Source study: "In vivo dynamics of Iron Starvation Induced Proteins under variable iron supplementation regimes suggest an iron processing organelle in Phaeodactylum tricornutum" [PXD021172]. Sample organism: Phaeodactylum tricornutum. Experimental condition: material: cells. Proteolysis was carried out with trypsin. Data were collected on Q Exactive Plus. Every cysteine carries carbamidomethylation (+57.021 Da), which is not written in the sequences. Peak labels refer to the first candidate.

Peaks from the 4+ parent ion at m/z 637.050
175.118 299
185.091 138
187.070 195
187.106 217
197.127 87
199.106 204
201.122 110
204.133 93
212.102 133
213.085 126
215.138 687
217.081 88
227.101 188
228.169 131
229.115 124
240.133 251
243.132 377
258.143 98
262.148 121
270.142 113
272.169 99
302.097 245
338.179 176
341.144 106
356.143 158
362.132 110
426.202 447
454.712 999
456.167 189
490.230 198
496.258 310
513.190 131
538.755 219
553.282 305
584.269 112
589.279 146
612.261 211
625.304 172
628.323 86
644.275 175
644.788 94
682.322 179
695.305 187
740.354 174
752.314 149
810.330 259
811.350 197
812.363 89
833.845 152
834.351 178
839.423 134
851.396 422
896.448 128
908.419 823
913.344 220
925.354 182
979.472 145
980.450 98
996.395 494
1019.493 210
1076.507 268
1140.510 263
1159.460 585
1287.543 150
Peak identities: none made
Possible sequences: unidentified
Precursor neutral mass: 2544.171 Da